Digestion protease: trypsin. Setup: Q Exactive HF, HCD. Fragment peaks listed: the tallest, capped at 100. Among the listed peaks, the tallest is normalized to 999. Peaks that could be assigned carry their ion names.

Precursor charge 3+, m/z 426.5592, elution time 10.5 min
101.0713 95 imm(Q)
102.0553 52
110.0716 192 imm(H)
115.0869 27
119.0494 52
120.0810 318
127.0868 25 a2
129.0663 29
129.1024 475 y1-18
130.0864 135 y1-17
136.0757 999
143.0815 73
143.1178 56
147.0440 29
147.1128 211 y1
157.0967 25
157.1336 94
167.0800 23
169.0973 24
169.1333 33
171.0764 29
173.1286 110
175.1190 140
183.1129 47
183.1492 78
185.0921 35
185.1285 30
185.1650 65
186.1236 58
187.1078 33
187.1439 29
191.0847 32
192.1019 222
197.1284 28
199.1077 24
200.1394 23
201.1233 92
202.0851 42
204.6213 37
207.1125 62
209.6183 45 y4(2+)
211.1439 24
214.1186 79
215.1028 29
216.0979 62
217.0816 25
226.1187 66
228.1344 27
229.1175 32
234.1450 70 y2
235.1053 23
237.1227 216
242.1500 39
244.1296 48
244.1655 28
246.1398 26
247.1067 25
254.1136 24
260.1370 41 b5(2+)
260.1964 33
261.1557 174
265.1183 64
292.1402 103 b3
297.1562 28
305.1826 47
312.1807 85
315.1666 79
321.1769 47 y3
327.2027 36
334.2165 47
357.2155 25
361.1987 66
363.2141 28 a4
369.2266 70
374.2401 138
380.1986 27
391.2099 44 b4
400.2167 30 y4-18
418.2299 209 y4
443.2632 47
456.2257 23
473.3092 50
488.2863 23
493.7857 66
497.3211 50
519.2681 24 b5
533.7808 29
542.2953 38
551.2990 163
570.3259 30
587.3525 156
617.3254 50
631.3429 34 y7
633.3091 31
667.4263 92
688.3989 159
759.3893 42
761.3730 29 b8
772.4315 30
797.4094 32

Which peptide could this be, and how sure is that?
1. PGHVQQGGVPSSK, 99%

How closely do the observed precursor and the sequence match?
The calculated m/z equals 426.5581; accordingly, the error equals +2.6 ppm.

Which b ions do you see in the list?
b3, b4, b5 and b8.